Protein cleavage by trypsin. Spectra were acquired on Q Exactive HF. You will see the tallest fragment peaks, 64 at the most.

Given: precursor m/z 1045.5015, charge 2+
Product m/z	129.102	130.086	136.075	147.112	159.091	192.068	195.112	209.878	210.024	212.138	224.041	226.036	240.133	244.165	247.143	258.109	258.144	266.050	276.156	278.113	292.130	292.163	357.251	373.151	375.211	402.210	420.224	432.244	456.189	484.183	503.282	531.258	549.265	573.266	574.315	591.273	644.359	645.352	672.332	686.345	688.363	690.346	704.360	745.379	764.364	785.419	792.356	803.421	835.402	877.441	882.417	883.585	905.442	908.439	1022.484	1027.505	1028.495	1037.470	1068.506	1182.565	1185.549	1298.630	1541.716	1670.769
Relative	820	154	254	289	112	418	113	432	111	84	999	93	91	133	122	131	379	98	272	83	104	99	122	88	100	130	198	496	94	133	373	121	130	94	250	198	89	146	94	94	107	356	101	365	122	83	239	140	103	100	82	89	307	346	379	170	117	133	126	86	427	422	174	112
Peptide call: KYQEGWLYNYGNAAGVEK (prob. 0.99)
Modifications: none
Elemental formula: C96H136N24O29
Theoretical neutral mass: 2088.9905 Da
Explained intensity: 59%
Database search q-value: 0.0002
Stretches of unproven order: K1-Y2, G5-W6, G15-V16
Peak assignments: y1-H2O (129.102), y1-NH3 (130.086), Imm-Y (136.075), y1 (147.112), Imm-W (159.091), internal QE (258.109), y2-H2O (258.144), y2 (276.156), internal YN (278.113), internal YQ (292.130), b2 (292.163), internal EGW (373.151), b3-H2O (402.210), b3 (420.224), y4 (432.244), y5 (503.282), b4-H2O (531.258), b4 (549.265), y6 (574.315), y7 (688.363), y8 (745.379), a6 (764.364), b6 (792.356), b7 (905.442), y9 (908.439), y10 (1022.484), b8 (1068.506), b9 (1182.565), y11 (1185.549), y12 (1298.630), y14 (1541.716), y15 (1670.769)